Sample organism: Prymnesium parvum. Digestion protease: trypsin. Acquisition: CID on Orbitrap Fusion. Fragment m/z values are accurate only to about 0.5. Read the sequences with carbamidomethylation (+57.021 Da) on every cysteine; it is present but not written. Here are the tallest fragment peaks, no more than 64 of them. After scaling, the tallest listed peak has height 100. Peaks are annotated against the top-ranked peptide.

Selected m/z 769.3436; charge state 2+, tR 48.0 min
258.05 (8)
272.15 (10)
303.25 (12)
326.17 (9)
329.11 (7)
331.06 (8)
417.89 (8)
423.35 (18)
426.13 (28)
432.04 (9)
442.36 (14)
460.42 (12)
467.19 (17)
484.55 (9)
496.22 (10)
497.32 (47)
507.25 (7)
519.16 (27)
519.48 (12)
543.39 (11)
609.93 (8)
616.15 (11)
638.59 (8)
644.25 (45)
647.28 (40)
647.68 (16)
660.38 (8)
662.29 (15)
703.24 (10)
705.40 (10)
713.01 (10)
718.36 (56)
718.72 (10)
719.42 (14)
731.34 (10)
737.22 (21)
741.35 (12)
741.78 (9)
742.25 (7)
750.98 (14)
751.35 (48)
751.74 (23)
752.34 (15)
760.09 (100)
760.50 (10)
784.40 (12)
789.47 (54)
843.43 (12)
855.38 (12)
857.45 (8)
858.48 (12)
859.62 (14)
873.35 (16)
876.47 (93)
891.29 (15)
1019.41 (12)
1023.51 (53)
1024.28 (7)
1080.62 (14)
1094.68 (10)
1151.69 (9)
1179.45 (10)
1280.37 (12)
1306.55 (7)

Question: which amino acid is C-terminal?
R, that is, arginine.

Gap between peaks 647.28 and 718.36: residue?
The interval measures 71.08 and matches alanine (A), residue mass 71.04.

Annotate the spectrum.
519.16  y5
647.28  y6 +Q
718.36  y7 +A
789.47  y8 +A
876.47  y9 +S
1023.51  y10 +F
1094.68  y11 +A
258.05  b2 +EQ
329.11  b3 +A
662.29  b6 +DAF
891.29  b9 +SAA
1019.41  b10 +Q
426.13  b4-H2O
497.32  b5-H2O
644.25  b6-H2O
731.34  b7-H2O
873.35  b9-H2O
760.09  precursor-H2O++

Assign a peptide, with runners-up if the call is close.
- EQADAFSAAQDSAAR [firm, 99%]

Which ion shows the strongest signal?
The ion at m/z 760.09 is precursor-H2O++, corresponding to the whole peptide after loss of water.

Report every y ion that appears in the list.
y5, y6, y7, y8, y9, y10 and y11.

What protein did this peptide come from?
beta-glucosidase (AB1Y20_007287, A0AB34IWW3), residues 635 to 649.